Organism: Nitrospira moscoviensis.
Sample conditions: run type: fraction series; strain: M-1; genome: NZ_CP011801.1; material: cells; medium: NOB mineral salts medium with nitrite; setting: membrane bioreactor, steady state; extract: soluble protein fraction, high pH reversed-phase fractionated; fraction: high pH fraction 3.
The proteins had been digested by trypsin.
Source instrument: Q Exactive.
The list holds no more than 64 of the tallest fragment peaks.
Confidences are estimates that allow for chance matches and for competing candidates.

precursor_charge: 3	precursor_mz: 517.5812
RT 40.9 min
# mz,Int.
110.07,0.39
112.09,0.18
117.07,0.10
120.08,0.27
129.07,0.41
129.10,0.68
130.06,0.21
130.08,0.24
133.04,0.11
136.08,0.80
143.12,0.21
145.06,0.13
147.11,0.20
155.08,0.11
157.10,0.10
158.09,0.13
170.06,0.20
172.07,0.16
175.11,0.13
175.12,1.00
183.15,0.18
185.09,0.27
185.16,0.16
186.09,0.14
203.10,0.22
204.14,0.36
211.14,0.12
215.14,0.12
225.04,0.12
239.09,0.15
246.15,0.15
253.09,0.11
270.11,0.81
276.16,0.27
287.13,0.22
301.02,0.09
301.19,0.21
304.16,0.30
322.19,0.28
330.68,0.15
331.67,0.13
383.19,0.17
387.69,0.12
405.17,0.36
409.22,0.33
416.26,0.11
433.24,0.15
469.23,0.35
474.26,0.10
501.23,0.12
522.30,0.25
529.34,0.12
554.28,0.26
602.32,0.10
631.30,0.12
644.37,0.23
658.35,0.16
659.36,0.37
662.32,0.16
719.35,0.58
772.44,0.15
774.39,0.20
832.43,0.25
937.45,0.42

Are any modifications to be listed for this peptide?
No, nothing to report.

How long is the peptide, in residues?
Number of residues: 15.

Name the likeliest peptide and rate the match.
AGGSGNGLYDHLYAR
Confidence: firm, 99%

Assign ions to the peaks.
| m/z | ion |
|---|---|
| 175.12 | y_1 |
| 136.08 | immonium Y |
| 937.45 | y_7 |
| 129.07 | b_2 |
| 110.07 | immonium H |
| 659.36 | y_5 |
| 469.23 | y_7^2 |
| 409.22 | y_3 |
| 554.28 | y_9^2 |
| 522.30 | y_4 |
| 774.39 | y_6 |
| 112.09 | immonium R-NH3 |
| 246.15 | y_2 |
| 186.09 | b_3 |
| 158.09 | a_3 |
| 387.69 | y_6^2 |
| 631.30 | y_11-NH3^2 |

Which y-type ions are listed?
y1, y2, y3, y4, y5, y6, y7 and y9.

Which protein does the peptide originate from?
Uncharacterized protein (NITMOv2_3574, A0A0K2GGA4), residues 2 to 16.

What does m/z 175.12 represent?
Ion: y_1. m/z: 175.12. Corresponds to the last residue (R), charge 1+.

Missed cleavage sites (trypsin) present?
Missed cleavages: none.